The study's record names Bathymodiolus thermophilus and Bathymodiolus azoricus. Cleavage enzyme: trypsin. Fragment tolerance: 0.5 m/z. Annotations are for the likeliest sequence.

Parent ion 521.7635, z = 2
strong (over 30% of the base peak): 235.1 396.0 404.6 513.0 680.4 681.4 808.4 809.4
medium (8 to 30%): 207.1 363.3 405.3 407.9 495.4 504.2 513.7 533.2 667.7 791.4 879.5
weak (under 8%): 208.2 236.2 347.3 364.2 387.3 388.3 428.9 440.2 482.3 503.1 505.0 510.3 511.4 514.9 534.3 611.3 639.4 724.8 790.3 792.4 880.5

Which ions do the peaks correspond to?
y7 = 808.4 | y6 = 680.4 | y7(2+) = 404.6 | p-18(2+) = 513.0 | b2 = 235.1 | y7 M+1 = 809.4 | y6 M+1 = 681.4 | a2 = 207.1 | y5 = 533.2 | b3 = 363.3 | y8 = 879.5 | p-17(2+) = 513.7 | y7-17 = 791.4 | b4 = 510.3 | y8 M+1 = 880.5 | y3 = 347.3 | y4-17 = 387.3 | b5 = 639.4 | y7-17 M+1 = 792.4 | y5 M+1 = 534.3 | y7-18 = 790.3 | a5 = 611.3 | a4 = 482.3 | b3 M+1 = 364.2

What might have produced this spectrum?
YAQFEGSLK, near certain

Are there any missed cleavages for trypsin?
Zero missed sites.

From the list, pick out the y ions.
y3, y5, y6, y7 and y8.

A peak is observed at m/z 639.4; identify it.
You are looking at b5 at m/z 639.4, which corresponds to the first 5 residues (YAQFE), charge 1+.